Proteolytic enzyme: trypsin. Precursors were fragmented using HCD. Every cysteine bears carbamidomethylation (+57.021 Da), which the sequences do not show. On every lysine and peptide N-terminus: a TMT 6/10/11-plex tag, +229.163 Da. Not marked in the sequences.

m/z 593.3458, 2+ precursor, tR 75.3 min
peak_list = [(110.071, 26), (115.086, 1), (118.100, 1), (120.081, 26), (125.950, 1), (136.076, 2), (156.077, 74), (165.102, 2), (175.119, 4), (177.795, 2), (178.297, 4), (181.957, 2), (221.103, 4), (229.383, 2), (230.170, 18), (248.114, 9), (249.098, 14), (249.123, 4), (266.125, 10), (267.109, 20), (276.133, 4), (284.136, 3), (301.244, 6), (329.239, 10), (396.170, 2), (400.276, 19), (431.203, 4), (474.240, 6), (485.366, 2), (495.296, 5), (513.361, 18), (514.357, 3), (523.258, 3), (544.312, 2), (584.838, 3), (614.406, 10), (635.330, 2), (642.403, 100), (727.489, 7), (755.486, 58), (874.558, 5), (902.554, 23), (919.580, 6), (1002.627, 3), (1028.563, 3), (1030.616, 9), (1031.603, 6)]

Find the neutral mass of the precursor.
1184.677 Da; that is (m/z − 1.00728) times 2.

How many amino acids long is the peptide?
8 residues.

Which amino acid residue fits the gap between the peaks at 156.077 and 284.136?
Measured gap 128.059 versus residue mass 128.059: a match to glutamine (Q).

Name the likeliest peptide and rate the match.
VALEIFQH, secure

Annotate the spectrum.
156.077 y1 | 284.136 y2 | 431.203 y3 | 329.239 b1 | 400.276 b2 | 513.361 b3 | 642.403 b4 | 755.486 b5 | 902.554 b6 | 1030.616 b7 | 266.125 y2-H2O | 267.109 y2-NH3 | 301.244 a1 | 485.366 a3 | 614.406 a4 | 727.489 a5 | 874.558 a6 | 584.838 p-NH3^2 | 276.133 int(FQ) | 110.071 H immonium | 120.081 F immonium | 230.170 intact tag

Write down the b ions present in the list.
b1, b2, b3, b4, b5, b6 and b7.

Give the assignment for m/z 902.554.
The peak at m/z 902.554 is assigned to b6, which represents the first 6 residues (VALEIF), charge 1+.